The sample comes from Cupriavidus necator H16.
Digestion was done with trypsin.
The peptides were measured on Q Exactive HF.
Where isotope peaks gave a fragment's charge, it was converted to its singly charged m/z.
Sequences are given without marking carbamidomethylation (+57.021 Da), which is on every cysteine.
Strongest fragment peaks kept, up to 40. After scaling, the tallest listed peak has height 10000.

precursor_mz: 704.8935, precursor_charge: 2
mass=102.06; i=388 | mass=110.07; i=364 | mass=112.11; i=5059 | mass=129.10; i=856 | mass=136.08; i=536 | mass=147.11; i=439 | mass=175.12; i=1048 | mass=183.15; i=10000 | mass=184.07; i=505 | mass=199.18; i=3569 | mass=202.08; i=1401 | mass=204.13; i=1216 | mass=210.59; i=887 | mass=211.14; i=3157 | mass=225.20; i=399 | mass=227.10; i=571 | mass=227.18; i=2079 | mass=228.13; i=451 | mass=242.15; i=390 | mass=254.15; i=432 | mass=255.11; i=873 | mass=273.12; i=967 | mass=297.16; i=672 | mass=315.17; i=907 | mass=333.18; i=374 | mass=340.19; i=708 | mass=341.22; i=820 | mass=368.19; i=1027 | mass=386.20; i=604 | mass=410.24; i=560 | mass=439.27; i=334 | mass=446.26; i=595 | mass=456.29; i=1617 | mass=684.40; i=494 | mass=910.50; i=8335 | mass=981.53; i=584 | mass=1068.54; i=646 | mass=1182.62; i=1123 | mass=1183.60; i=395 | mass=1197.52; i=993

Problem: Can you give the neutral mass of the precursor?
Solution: By the relation M = (m/z − 1.00728) × 2, M is 1407.772 Da.

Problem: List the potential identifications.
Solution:
  IINSAPEVEPLAR	very strong, 99%

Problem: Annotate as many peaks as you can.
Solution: y(1) at 175.12, y(4) at 456.29, y(6) at 684.40, y(8) at 910.50, y(9) at 981.53, y(11) at 1182.62, b(2) at 227.18, b(3) at 341.22, y(4)-NH3 at 439.27, b(4)-H2O at 410.24, a(2) at 199.18, int NSA-H2O at 255.11, int NSA at 273.12, int INS-H2O at 297.16, int INS at 315.17, int EPL at 340.19, int INSA at 386.20, E immonium at 102.06

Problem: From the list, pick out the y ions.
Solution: y1, y4, y6, y8, y9 and y11.

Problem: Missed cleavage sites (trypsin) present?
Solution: Missed sites: 0.